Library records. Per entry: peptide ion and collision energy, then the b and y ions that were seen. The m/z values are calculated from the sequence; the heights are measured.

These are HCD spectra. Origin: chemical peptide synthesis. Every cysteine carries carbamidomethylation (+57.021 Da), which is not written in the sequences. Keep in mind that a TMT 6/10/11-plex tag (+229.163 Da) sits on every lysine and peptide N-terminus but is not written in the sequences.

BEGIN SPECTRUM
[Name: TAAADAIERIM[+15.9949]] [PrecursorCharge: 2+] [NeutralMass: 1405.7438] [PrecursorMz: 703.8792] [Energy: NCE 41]
166.053 | 9 = y1
279.137 | 4 = y2
331.218 | 23 = b1
402.255 | 19 = b2
435.238 | 3 = y3
473.292 | 22 = b3
544.329 | 13 = b4
564.814 | 35 = b9^2+
621.356 | 2 = b10^2+
659.356 | 100 = b5
730.393 | 82 = b6
748.402 | 7 = y6
843.477 | 28 = b7
863.429 | 1 = y7
934.466 | 1 = y8
972.520 | 22 = b8
1005.503 | 1 = y9
1076.541 | 1 = y10
1128.621 | 1 = b9
END SPECTRUM

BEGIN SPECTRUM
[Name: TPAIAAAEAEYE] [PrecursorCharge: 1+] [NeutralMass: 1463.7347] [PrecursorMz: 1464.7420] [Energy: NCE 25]
331.218 | 45 = b1
499.308 | 22 = b3
612.392 | 65 = b4
640.246 | 1 = y5
683.429 | 65 = b5
711.283 | 2 = y6
754.466 | 69 = b6
782.320 | 2 = y7
825.503 | 66 = b7
853.357 | 3 = y8
954.546 | 89 = b8
966.441 | 1 = y9
1025.583 | 63 = b9
1134.531 | 36 = y11
1154.625 | 100 = b10
1317.689 | 47 = b11
END SPECTRUM

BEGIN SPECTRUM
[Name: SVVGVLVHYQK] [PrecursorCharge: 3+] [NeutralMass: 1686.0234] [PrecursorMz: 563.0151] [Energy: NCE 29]
317.202 | 2 = b1
376.276 | 26 = y1
402.732 | 100 = y4^2+
416.271 | 2 = b2
452.266 | 17 = y5^2+
504.334 | 64 = y2
508.808 | 5 = y6^2+
510.824 | 88 = b8^2+
515.339 | 5 = b3
558.342 | 3 = y7^2+
572.361 | 13 = b4
592.355 | 35 = b9^2+
636.387 | 3 = y9^2+
656.385 | 12 = b10^2+
667.398 | 88 = y3
671.429 | 35 = b5
685.922 | 2 = y10^2+
784.513 | 51 = b6
804.457 | 32 = y4
883.581 | 60 = b7
903.525 | 5 = y5
END SPECTRUM

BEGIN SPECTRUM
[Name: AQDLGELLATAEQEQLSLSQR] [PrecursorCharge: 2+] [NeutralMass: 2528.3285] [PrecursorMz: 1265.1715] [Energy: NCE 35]
175.119 | 15 = y1
301.207 | 23 = b1
303.178 | 4 = y2
390.210 | 11 = y3
429.266 | 18 = b2
503.294 | 7 = y4
544.293 | 100 = b3
590.326 | 15 = y5
657.377 | 26 = b4
703.410 | 10 = y6
714.398 | 16 = b5
831.468 | 20 = y7
843.441 | 55 = b6
956.525 | 49 = b7
960.511 | 9 = y8
1069.609 | 45 = b8
1088.569 | 21 = y9
1140.646 | 32 = b9
1217.612 | 13 = y10
1241.694 | 14 = b10
1288.649 | 20 = y11
1312.731 | 6 = b11
1389.697 | 30 = y12
1441.774 | 10 = b12
1460.734 | 42 = y13
1569.832 | 5 = b13
1573.818 | 26 = y14
1686.902 | 19 = y15
1698.875 | 6 = b14
1815.945 | 5 = y16
1826.933 | 4 = b15
1872.966 | 19 = y17
1940.017 | 3 = b16
1986.050 | 20 = y18
END SPECTRUM

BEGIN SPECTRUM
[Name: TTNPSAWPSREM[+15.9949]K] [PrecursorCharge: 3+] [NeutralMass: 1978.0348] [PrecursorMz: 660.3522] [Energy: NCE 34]
331.218 | 48 = b1
376.276 | 36 = y1
432.266 | 28 = b2
496.773 | 16 = y6^2+
523.311 | 8 = y2
546.308 | 80 = b3
589.813 | 8 = y7^2+
652.354 | 12 = y3
664.351 | 20 = b10^2+
717.374 | 32 = y10^2+
728.873 | 16 = b11^2+
730.393 | 16 = b5
774.396 | 12 = y11^2+
801.430 | 100 = b6
824.919 | 12 = y12^2+
987.510 | 24 = b7
992.540 | 4 = y6
END SPECTRUM

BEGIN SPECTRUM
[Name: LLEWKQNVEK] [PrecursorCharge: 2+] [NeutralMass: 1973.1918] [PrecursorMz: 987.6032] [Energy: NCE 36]
343.254 | 37 = b1
376.276 | 100 = y1
456.338 | 20 = b2
505.318 | 22 = y2
585.381 | 35 = b3
604.387 | 20 = y3
695.416 | 16 = y7^2+
718.430 | 13 = y4
771.460 | 16 = b4
816.480 | 25 = y9^2+
846.488 | 22 = y5
1128.718 | 21 = b5
1203.746 | 21 = y6
END SPECTRUM

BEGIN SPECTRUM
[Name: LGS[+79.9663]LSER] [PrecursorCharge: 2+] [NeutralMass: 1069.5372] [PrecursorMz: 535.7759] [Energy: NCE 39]
175.119 | 100 = y1
304.162 | 6 = y2
343.254 | 18 = b1
391.194 | 5 = y3
400.276 | 9 = b2
504.278 | 12 = y4
896.433 | 3 = b6
END SPECTRUM

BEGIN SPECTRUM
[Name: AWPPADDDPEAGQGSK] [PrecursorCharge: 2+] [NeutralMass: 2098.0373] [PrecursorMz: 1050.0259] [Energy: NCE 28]
301.207 | 29 = b1
376.276 | 6 = y1
463.308 | 3 = y2
487.287 | 100 = b2
520.329 | 8 = y3
584.339 | 6 = b3
648.388 | 2 = y4
705.409 | 8 = y5
752.429 | 3 = b5
758.360 | 3 = y13^2+
776.446 | 10 = y6
806.886 | 71 = y14^2+
867.456 | 13 = b6
899.926 | 15 = y15^2+
982.483 | 12 = b7
1002.542 | 68 = y8
1097.510 | 38 = b8
1117.569 | 12 = y9
1232.596 | 8 = y10
1323.605 | 2 = b10
1347.623 | 2 = y11
1394.643 | 1 = b11
1418.660 | 1 = y12
1515.712 | 4 = y13
1612.765 | 15 = y14
END SPECTRUM

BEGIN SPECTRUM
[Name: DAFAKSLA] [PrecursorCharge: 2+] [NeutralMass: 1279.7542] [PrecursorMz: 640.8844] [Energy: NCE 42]
345.197 | 100 = b1
416.234 | 62 = b2
496.302 | 30 = b5^2+
539.818 | 34 = b6^2+
563.303 | 72 = b3
596.361 | 8 = b7^2+
634.340 | 55 = b4
647.429 | 33 = y4
718.466 | 23 = y5
865.534 | 15 = y6
936.572 | 23 = y7
END SPECTRUM

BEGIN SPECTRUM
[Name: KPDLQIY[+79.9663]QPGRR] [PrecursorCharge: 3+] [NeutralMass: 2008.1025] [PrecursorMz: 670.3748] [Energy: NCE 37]
175.119 | 46 = y1
243.151 | 4 = y4^2+
294.218 | 21 = b1^2+
307.180 | 4 = y5^2+
331.220 | 2 = y2
342.744 | 1 = b2^2+
388.242 | 2 = y3
400.258 | 100 = b3^2+
428.695 | 2 = y6^2+
456.800 | 10 = b4^2+
485.294 | 10 = y4
520.829 | 36 = b5^2+
577.371 | 14 = b6^2+
587.428 | 15 = b1
605.808 | 7 = y9^2+
613.353 | 3 = y5
698.886 | 6 = b7^2+
711.848 | 5 = y11^2+
762.915 | 4 = b8^2+
799.508 | 7 = b3
839.952 | 1 = b10^2+
912.592 | 2 = b4
918.003 | 7 = b11^2+
969.467 | 4 = y7
1040.651 | 2 = b5
1097.525 | 2 = y8
1210.609 | 6 = y9
1422.689 | 4 = y11
END SPECTRUM

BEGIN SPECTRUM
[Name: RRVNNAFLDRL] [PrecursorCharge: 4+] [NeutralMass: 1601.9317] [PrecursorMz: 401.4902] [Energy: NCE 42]
132.102 | 2 = y1
181.462 | 4 = b2^3+
193.639 | 2 = b1^2+
214.485 | 1 = b3^3+
252.499 | 15 = b4^3+
271.690 | 6 = b2^2+
288.203 | 48 = y2
290.514 | 20 = b5^3+
314.193 | 5 = b6^3+
321.224 | 7 = b3^2+
378.246 | 27 = b4^2+
386.271 | 4 = b1
403.230 | 100 = y3
435.267 | 91 = b5^2+
470.786 | 13 = b6^2+
516.314 | 41 = y4
544.320 | 3 = b7^2+
663.382 | 12 = y5
734.420 | 1 = y6
869.527 | 1 = b5
END SPECTRUM